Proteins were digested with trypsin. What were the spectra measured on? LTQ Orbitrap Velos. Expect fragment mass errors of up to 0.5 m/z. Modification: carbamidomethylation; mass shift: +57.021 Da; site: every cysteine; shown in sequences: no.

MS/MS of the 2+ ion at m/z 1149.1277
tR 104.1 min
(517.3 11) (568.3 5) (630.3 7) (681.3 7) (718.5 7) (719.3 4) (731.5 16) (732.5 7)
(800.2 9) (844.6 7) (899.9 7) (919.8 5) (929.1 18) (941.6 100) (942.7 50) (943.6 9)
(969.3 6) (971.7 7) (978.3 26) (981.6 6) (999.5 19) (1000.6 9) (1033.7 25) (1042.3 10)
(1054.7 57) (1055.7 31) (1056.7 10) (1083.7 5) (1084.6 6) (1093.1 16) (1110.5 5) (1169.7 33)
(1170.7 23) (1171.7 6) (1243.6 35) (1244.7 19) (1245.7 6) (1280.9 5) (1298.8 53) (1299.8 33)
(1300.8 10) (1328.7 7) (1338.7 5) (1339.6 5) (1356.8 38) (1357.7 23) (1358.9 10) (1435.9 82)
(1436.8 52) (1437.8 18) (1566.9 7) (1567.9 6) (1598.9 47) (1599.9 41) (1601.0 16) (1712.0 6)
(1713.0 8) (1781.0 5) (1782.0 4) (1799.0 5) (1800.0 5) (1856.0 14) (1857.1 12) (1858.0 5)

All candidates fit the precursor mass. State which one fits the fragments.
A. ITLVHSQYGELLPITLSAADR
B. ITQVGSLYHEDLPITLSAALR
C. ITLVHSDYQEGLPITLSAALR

B = ITQVGSLYHEDLPITLSAALR. Count of matched b and y ions: 9 for A, 24 for B and 13 for C.

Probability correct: 99%
Peaks accounted for:
mz,ion
517.3,y5
630.3,y6
731.5,y7
941.6,y9
1054.7,y10
1169.7,y11
1298.8,y12
1435.9,y13
1598.9,y14
800.2,y14++
1712.0,y15
1799.0,y16
1856.0,y17
978.3,y18++
1042.3,y19++
1093.1,y20++
999.5,b9
1243.6,b11
1356.8,b12
1566.9,b14
1280.9,y12-H2O
969.3,y18-H2O++
1083.7,y20-H2O++
568.3,b6-H2O
681.3,b7-H2O
981.6,b9-H2O
1110.5,b10-H2O
1338.7,b12-H2O
971.7,a9
1328.7,a12
732.5,y7 M+1
942.7,y9 M+1
1000.6,b9 M+1
1055.7,y10 M+1
1170.7,y11 M+1
1244.7,b11 M+1
1299.8,y12 M+1
1357.7,b12 M+1
1436.8,y13 M+1
1567.9,b14 M+1
1599.9,y14 M+1
1713.0,y15 M+1
1800.0,y16 M+1
1857.1,y17 M+1